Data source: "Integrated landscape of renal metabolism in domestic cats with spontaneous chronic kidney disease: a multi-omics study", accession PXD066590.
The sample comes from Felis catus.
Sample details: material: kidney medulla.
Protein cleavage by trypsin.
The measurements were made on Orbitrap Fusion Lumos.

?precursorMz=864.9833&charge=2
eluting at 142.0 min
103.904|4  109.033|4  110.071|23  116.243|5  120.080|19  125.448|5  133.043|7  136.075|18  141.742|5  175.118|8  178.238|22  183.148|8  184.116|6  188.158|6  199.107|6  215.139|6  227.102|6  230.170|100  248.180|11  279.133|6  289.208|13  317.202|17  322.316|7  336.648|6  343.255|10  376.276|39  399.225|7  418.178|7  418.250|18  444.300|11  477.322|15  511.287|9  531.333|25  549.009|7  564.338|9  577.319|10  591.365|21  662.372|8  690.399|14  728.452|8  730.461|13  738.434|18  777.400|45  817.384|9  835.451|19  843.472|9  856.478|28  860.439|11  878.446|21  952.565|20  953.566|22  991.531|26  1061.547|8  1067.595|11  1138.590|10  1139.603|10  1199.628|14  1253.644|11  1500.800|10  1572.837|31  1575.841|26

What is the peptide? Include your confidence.
[TMT6plex]-STLMDTLFNTK[TMT6plex]
Probability correct: 0.99

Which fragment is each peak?
376.276 is y1, 477.322 is y2, 591.365 is y3, 738.434 is y4, 952.565 is y6, 1067.595 is y7, 317.202 is b1, 418.250 is b2, 531.333 is b3, 662.372 is b4, 777.400 is b5, 878.446 is b6, 991.531 is b7, 1138.590 is b8, 860.439 is b6-H2O, 289.208 is a1, 120.080 is F immonium, 230.170 is intact tag, 953.566 is y6 isotope, 1139.603 is b8 isotope

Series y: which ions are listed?
y1, y2, y3, y4, y6 and y7.

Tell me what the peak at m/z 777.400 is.
The ion observed at m/z 777.400 is b5. It represents the first 5 residues (STLMD), charge 1+.

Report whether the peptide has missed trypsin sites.
Zero missed sites.

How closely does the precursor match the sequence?
The calculated value is m/z 864.9840, and the resulting error is -0.8 ppm.